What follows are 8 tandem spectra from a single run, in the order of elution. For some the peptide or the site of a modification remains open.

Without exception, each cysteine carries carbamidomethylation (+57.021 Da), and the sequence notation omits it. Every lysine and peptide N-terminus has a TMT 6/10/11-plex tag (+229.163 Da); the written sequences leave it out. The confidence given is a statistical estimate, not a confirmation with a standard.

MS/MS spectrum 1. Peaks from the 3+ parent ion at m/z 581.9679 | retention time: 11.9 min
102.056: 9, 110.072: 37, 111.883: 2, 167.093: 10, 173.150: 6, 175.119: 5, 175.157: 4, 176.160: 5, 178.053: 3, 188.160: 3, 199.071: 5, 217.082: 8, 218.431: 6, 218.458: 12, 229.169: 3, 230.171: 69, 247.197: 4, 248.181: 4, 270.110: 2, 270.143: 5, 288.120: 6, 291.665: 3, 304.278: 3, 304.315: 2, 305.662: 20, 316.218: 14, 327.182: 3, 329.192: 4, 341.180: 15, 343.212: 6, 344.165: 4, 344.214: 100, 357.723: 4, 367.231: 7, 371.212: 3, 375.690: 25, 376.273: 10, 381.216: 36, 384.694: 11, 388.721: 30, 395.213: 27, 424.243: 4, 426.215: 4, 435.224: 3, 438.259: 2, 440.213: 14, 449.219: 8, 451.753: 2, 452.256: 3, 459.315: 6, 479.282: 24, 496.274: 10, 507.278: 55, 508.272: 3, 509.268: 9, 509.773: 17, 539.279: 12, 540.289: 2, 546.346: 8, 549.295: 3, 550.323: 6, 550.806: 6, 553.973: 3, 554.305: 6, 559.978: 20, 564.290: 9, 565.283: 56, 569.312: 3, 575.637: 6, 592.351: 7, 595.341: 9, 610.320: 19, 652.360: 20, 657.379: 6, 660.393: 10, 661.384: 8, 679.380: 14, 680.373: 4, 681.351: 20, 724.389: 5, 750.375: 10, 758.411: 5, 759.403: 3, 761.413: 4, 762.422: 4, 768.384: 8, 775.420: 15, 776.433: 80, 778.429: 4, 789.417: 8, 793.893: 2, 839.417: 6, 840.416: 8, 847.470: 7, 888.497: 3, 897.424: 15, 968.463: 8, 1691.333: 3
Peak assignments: 592.351 [y3 +KDT]; 679.380 [y4 +S]; 776.433 [y5 +P]; 388.721 [y5²⁺]; 847.470 [y6 +A]; 367.231 [b1 +H]; 424.243 [b2 +G]; 539.279 [b3 +D]; 270.143 [b3²⁺]; 610.320 [b4 +A]; 305.662 [b4²⁺]; 681.351 [b5 +A]; 341.180 [b5²⁺]; 768.384 [b6 +S]; 384.694 [b6²⁺]; 897.424 [b7 +E]; 449.219 [b7²⁺]; 968.463 [b8 +A]; 102.056 [y1-H2O]; 217.082 [y2-H2O]; 759.403 [y5-NH3]; 750.375 [b6-H2O]; 375.690 [b6-H2O²⁺]; 440.213 [b7-H2O²⁺]; 270.110 [ASE-H2O internal]; 288.120 [ASE internal]; 657.379 [PSKD internal]; 110.072 [imm H]; 230.171 [intact tag]
Putative peptide: HGDAASEAPSKDT
Assignment confidence: confident, 99%
Other contenders: none
Precursor mass error: -1.3 ppm
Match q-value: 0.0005
Peptide ends: one end was not made by the enzyme

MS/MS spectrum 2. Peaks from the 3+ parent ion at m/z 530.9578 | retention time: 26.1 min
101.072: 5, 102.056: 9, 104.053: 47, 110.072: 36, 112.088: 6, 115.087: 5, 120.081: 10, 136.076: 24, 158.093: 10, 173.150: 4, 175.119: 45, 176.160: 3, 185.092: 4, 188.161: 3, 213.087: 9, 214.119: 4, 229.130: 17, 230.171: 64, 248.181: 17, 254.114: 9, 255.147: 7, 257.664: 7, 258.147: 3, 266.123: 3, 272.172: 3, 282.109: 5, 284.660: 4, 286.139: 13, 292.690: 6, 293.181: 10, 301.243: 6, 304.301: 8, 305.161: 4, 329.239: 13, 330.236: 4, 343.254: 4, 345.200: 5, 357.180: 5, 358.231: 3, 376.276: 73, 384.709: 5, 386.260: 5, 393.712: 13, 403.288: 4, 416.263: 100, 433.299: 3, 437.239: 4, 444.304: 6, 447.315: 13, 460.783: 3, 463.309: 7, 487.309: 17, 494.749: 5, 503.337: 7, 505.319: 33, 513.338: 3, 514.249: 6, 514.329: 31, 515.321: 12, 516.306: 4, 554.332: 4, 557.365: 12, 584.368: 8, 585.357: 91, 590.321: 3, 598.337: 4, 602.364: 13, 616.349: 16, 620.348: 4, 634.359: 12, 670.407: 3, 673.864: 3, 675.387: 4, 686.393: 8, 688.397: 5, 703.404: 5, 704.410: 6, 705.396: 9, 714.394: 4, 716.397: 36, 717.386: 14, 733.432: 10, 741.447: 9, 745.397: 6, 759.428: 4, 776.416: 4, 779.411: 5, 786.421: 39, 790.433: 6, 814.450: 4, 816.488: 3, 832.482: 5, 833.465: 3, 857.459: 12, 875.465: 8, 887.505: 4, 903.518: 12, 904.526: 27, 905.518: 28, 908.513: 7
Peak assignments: 376.276 [y1 +K]; 505.319 [y2 +E]; 634.359 [y3 +E]; 875.465 [y6 +AST[Dehydrated]]; 329.239 [b1 +V]; 386.260 [b2 +G]; 585.357 [b4 +QA]; 716.397 [b5 +M]; 487.309 [y2-H2O]; 616.349 [y3-H2O]; 786.421 [y5-H2O]; 393.712 [y5-H2O²⁺]; 857.459 [y6-H2O]; 494.749 [y7-H2O²⁺]; 301.243 [a1]; 557.365 [a4]; 688.397 [a5]; 101.072 [imm Q]; 102.056 [imm E]; 104.053 [imm M]; 230.171 [intact tag]
Putative peptide: VGQAMAST[Dehydrated]EEK
Assignment confidence: tentative, 55%
Other contenders: VGQAMASTE[Dehydrated]EK (doubtful, 30%)

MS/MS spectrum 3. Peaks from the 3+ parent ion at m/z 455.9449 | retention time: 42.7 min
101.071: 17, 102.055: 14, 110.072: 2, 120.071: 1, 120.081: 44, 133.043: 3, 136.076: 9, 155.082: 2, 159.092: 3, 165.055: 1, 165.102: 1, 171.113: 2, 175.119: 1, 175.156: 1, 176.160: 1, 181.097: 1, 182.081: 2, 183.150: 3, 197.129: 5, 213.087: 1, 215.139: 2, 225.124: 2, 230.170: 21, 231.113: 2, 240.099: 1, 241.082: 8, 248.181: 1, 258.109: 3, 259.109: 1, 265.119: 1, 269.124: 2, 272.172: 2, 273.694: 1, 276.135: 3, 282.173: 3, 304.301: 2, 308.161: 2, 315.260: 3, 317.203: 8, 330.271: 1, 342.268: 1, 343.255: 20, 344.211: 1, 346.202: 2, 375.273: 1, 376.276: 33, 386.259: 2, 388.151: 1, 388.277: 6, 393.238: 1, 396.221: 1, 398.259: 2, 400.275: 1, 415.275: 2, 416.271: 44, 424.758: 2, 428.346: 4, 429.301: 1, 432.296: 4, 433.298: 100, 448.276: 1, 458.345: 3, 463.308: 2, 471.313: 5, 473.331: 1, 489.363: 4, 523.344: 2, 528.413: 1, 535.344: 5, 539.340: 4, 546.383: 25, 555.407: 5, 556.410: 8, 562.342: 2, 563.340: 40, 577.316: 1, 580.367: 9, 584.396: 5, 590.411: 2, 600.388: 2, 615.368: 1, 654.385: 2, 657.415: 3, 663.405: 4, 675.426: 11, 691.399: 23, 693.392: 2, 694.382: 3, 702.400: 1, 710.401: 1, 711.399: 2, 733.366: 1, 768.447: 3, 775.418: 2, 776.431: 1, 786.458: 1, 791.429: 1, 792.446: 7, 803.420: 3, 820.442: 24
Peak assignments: 376.276 [y1 +K]; 433.298 [y2 +G]; 546.383 [y3 +L]; 273.694 [y3²⁺]; 675.426 [y4 +E]; 317.203 [b1 +S]; 416.271 [b2 +V]; 563.340 [b3 +F]; 691.399 [b4 +Q]; 820.442 [b5 +E]; 657.415 [y4-H2O]; 786.458 [y5-NH3]; 393.238 [y5-H2O²⁺]; 398.259 [b2-H2O]; 803.420 [b5-NH3]; 388.277 [a2]; 535.344 [a3]; 663.405 [a4]; 792.446 [a5]; 171.113 [LG internal]; 240.099 [QE-H2O internal]; 258.109 [QE internal]; 276.135 [FQ internal]; 101.071 [imm Q]; 102.055 [imm E]; 120.081 [imm F]; 230.170 [intact tag]
Putative peptide: SVFQELGK
Assignment confidence: confident, 99%
Other contenders: none
Precursor mass error: +4.3 ppm
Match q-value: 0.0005
Peptide ends: one end was not made by the enzyme

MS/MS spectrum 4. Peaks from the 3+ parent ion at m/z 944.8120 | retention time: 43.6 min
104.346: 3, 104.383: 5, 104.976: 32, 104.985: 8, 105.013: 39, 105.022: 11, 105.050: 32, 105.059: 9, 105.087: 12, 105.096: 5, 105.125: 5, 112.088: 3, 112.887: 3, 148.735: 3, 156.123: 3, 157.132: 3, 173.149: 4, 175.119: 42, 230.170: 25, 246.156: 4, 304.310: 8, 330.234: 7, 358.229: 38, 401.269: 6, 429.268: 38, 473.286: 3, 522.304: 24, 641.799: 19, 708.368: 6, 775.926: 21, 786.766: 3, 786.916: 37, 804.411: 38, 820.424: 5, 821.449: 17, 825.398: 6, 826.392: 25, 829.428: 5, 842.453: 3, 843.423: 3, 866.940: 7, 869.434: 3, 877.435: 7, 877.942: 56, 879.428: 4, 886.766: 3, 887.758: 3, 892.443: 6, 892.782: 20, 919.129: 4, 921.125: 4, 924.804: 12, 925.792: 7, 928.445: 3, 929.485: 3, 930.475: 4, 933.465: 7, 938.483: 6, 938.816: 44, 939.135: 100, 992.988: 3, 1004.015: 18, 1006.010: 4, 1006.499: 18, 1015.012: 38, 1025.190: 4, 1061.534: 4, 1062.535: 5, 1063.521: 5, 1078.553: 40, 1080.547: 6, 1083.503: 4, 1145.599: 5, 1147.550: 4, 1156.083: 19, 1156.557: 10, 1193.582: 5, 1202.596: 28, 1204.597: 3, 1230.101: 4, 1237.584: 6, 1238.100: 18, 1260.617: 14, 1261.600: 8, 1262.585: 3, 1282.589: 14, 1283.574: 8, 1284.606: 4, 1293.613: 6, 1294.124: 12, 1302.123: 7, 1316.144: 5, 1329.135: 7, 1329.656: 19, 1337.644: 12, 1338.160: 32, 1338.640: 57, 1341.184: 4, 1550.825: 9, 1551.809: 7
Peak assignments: 175.119 [y1 +R]; 246.156 [y2 +A]; 522.304 [y4 +YL]; 708.368 [y6 +GE]; 821.449 [y7 +L]; 1078.553 [y9 +QE]; 1193.582 [y10 +D]; 1550.825 [y11 +K]; 775.926 [y11²⁺]; 1015.012 [y15²⁺]; 1202.596 [y18²⁺ +PYD]; 1238.100 [y19²⁺ +A]; 358.229 [b1 +Q]; 429.268 [b2 +A]; 804.411 [b5 +PYD]; 1282.589 [b9]; 820.424 [b10²⁺ +K]; 877.942 [b11²⁺ +D]; 1006.499 [b13²⁺ +QE]; 1156.083 [b16²⁺ +LGE]; 1237.584 [b17²⁺ +Y]; 1294.124 [b18²⁺ +L]; 1329.656 [b19²⁺ +A]; 933.465 [y8-NH3]; 1061.534 [y9-NH3]; 892.443 [y13-H2O²⁺]; 1006.010 [y15-H2O²⁺]; 1063.521 [y16-H2O²⁺]; 869.434 [b11-NH3²⁺]; 1147.550 [b16-NH3²⁺]; 330.234 [a1]; 401.269 [a2]; 938.816 [prec-H2O³⁺]; 939.135 [prec-NH3³⁺]; 112.088 [imm R-NH3]; 230.170 [intact tag]; 1062.535 [y9-NH3 isotope]
Putative peptide: QAPYDNLNDKDQELGEYLAR with a sodium ion in place of a proton (+21.982 Da) (unlocalised)
Assignment confidence: fairly confident, 90%
Other contenders: none

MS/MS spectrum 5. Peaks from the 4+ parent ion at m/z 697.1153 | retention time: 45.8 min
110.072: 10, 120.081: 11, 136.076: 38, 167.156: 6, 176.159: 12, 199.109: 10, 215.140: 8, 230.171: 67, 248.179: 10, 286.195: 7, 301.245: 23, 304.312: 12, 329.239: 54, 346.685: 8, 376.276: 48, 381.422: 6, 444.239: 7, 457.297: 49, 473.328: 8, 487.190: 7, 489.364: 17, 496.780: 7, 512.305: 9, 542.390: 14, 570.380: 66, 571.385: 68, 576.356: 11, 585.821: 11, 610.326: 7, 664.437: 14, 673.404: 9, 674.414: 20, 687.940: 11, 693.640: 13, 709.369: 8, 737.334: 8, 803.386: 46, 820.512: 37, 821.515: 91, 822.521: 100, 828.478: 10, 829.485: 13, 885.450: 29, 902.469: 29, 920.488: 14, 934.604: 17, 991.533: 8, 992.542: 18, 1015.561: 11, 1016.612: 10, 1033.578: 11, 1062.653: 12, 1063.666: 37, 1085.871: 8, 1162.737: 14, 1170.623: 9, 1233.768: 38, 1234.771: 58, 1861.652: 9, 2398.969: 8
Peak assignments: 376.276 [y1 +K]; 576.356 [y3 +AE]; 920.488 [y6 +QTD]; 1033.578 [y7 +L]; 1170.623 [y8 +H]; 585.821 [y8²⁺]; 885.450 [y13²⁺]; 991.533 [y15²⁺ +VL]; 329.239 [b1 +V]; 803.386 [b5]; 902.469 [b6 +V]; 1015.561 [b7 +L]; 301.245 [a1]; 487.190 [PEME internal]; 737.334 [PEMEIH internal]; 110.072 [imm H]; 230.171 [intact tag]
Putative peptide: VCEGQVLPEMEIHLQTDAEK via the M+1 peak
Assignment confidence: fairly confident, 90%
Other contenders: none
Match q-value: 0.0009

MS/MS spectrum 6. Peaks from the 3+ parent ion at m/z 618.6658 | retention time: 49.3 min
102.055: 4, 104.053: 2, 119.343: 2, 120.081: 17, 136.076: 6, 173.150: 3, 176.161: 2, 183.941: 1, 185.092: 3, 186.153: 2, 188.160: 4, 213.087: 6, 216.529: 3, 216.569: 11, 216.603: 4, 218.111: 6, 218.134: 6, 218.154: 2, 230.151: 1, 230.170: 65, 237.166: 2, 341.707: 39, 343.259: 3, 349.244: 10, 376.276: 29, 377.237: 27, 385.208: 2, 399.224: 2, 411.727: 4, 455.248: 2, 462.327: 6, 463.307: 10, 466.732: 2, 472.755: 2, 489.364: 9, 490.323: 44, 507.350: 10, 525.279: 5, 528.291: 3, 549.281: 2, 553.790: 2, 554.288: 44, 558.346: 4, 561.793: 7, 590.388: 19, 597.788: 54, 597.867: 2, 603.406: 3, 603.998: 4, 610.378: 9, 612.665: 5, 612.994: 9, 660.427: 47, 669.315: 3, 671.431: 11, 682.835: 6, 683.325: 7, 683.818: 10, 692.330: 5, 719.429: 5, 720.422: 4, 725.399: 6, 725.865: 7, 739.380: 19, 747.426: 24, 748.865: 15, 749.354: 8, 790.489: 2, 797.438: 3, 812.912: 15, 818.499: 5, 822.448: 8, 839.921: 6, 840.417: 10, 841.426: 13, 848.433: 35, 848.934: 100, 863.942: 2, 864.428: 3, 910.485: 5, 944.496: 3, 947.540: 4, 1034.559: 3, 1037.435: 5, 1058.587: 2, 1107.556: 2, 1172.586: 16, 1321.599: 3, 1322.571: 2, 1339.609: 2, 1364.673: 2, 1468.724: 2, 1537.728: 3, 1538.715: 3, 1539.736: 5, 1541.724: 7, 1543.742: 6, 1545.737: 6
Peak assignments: 376.276 [y1 +K]; 489.364 [y2 +L]; 603.406 [y3 +N]; 660.427 [y4 +G]; 797.438 [y5 +D[Cation:Na]]; 399.224 [y5²⁺]; 944.496 [y6 +F]; 472.755 [y6²⁺]; 1107.556 [y7 +Y]; 554.288 [y7²⁺]; 1364.673 [y9 +QE]; 682.835 [y9²⁺]; 739.380 [y10²⁺ +L]; 377.237 [b1 +F]; 490.323 [b2 +L]; 747.426 [b4 +QE]; 910.485 [b5 +Y]; 349.244 [a1]; 462.327 [a2]; 590.388 [a3]; 719.429 [a4]; 612.665 [prec-H2O³⁺]; 612.994 [prec-NH3³⁺]; 102.055 [imm E]; 120.081 [imm F]; 136.076 [imm Y]; 230.170 [intact tag]
Putative peptide: FLQEYFDGNLK and a sodium ion in place of a proton (+21.982 Da), position not fixed by the fragments
Assignment confidence: fairly confident, 90%
Other contenders: none

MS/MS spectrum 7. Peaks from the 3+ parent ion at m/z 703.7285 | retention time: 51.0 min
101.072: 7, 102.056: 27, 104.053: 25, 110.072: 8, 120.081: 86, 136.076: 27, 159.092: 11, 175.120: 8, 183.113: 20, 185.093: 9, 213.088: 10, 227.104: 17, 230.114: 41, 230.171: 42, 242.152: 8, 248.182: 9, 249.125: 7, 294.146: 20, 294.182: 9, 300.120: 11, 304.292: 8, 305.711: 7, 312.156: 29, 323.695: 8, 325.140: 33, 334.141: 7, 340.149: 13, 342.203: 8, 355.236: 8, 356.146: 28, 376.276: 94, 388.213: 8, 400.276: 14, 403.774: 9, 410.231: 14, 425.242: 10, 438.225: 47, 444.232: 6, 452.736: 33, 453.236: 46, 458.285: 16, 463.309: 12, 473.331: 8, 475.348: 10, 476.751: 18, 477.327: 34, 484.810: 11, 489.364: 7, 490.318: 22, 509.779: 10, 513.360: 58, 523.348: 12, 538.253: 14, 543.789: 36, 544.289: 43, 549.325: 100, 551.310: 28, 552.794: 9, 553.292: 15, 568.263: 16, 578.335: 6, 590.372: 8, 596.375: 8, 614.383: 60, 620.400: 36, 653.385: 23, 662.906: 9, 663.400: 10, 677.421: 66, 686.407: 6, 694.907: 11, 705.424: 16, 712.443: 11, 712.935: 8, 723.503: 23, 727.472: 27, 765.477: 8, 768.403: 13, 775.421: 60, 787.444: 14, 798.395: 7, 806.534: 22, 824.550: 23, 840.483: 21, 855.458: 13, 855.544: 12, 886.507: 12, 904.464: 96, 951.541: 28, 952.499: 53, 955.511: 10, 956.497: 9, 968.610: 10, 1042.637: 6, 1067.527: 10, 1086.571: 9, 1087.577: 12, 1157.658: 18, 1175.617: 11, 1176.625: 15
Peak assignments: 376.276 [y1 +K]; 490.318 [y2 +N]; 653.385 [y3 +Y]; 768.403 [y4 +D]; 855.458 [y5 +S]; 952.499 [y6 +P]; 476.751 [y6²⁺]; 1067.527 [y7 +D]; 400.276 [b2 +GL]; 513.360 [b3 +L]; 723.503 [b5 +PL]; 824.550 [b6 +T]; 1042.637 [b8 +FA]; 1157.658 [b9 +D]; 806.534 [b6-H2O]; 300.120 [DPS internal]; 334.141 [FAD internal]; 120.081 [imm F]; 136.076 [imm Y]; 230.171 [intact tag]
Putative peptide: GLLPLTFADPSDYNK
Assignment confidence: confident, 99%
Other contenders: none
Precursor mass error: +3.7 ppm
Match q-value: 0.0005
Peptide ends: one end was not made by the enzyme

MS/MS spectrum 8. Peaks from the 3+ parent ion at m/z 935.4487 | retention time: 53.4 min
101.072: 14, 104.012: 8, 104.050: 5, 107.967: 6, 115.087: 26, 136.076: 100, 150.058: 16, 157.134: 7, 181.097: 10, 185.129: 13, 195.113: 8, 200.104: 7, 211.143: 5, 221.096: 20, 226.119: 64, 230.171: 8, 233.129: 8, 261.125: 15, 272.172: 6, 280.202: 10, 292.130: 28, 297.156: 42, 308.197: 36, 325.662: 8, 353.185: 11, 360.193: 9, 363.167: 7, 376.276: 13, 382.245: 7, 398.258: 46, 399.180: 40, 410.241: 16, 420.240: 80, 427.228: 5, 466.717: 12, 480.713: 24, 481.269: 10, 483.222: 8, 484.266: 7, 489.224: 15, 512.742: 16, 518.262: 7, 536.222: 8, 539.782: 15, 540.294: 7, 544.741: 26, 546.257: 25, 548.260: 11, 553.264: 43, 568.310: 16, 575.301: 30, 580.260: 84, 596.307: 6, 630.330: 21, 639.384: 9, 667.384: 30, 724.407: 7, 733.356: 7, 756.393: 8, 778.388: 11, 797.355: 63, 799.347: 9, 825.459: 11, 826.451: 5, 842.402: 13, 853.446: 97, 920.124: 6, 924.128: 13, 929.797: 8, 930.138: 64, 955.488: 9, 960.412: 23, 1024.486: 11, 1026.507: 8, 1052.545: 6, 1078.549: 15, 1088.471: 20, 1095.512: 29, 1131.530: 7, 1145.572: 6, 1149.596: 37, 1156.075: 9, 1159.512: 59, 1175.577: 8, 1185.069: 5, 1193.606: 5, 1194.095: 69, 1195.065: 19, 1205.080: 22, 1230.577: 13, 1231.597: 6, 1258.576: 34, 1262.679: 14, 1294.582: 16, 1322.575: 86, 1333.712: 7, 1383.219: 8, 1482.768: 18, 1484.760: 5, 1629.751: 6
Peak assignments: 150.058 [y1 +M]; 221.096 [y2 +A]; 630.330 [y6]; 1175.577 [y11]; 1482.768 [y14 +PPL]; 553.264 [b2 +YC]; 797.355 [b4 +PM[Oxidation]]; 960.412 [b5 +Y]; 1088.471 [b6 +Q]; 1159.512 [b7 +A]; 1322.575 [b8 +Y]; 1629.751 [b11 +PPL]; 733.356 [b4-CH4SO]; 1095.512 [b7-CH4SO]; 1258.576 [b8-CH4SO]; 1294.582 [a8]; 297.156 [PQA internal]; 308.197 [PPL internal]; 360.193 [PYV internal]; 363.167 [YQA internal]; 410.241 [PQAL internal]; 546.257 [PYVGE internal]; 568.310 [PPLPY internal]; 667.384 [PPLPYV internal]; 101.072 [imm Q]; 136.076 [imm Y]; 230.171 [intact tag]
Putative peptide: YCPM[Oxidation]YQAYPPLPYVGEPQALAM
Assignment confidence: fairly confident, 85%
Other contenders: YCP[Oxidation]MYQAYPPLPYVGEPQALAM (doubtful, 5%)
Precursor mass error: -0.7 ppm
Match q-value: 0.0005
Peptide ends: one end was not made by the enzyme

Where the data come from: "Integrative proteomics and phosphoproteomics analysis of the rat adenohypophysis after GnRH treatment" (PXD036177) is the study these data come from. The sample was prepared from Rattus norvegicus. Experimental condition: material: adenohypophysis; multiplexed conditions: negative control and GnRH (gonadorelin) treated. The peptides result from digestion with trypsin. Setup: Q Exactive HF, HCD.